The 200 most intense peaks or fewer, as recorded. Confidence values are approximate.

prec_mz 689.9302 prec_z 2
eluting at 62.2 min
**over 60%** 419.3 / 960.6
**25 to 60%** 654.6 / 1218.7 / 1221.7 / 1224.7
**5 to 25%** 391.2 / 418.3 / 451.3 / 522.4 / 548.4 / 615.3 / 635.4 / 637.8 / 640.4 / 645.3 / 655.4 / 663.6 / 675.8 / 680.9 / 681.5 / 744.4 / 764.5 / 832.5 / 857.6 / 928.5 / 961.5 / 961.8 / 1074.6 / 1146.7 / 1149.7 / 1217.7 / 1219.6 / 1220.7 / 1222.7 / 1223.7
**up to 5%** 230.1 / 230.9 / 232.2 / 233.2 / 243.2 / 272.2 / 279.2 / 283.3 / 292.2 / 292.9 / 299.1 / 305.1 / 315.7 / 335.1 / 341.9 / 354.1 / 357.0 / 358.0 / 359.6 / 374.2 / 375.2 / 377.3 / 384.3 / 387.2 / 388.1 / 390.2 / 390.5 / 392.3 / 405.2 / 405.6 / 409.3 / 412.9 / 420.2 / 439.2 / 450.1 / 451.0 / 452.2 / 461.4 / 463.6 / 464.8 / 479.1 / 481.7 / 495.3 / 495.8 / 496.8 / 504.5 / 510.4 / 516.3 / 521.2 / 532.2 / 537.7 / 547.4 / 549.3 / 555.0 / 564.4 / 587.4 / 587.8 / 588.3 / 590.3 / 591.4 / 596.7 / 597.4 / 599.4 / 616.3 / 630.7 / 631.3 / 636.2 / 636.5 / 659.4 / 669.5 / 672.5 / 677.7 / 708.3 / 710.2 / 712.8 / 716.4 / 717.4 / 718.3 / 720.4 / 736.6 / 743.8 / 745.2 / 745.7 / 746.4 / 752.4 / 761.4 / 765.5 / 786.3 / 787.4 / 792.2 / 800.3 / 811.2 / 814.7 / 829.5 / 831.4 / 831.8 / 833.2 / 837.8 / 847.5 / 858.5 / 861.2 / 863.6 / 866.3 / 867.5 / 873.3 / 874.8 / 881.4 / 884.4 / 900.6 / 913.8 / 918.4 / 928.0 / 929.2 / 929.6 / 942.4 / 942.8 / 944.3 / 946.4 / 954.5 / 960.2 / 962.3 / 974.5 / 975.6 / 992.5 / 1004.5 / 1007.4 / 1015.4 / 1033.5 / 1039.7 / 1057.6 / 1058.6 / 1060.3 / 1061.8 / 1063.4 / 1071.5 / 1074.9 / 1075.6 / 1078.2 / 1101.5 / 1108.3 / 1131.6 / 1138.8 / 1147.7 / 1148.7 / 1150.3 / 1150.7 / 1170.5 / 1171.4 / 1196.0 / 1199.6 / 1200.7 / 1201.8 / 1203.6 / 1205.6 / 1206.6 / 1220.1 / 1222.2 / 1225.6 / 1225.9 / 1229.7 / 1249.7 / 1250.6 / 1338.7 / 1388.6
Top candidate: (+304.21)-NPVELAK(+304.21)
Probability correct: 0.99
Chemical formula: C50[13C]14H109N11[15N]4O17
Calculated monoisotopic mass: 1377.8477 Da
Error: -1.3 ppm
Share of listed intensity explained: 42%
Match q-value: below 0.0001
Protein: Hydride transferase 1 (KY5_0706, A0A291Q2M9)
Assigned peaks:
391.2: a1+
419.3: b1+
420.2: b1+ 13C
451.3: y1+
452.2: y1+ 13C
516.3: b2+
522.4: y2+
615.3: b3+
616.3: b3+ 13C
635.4: y3+
680.9: precursor-H2O++
744.4: b4+
745.2: b4+ 13C
746.4: y4-H2O+
764.5: y4+
765.5: y4+ 13C
857.6: b5+
858.5: b5+ 13C
863.6: y5+
928.5: b6+
960.6: y6+
961.5: y6+ 13C

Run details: The sample is from Streptomyces formicae. Conditions of this sample: material: whole-cell biomass; medium: SFM agar; time: 5 days growth. Peptides were produced with trypsin as the protease. Instrument: Orbitrap Eclipse; fragmentation: CID. Fragment masses are of low resolution, good to about 0.5 m/z.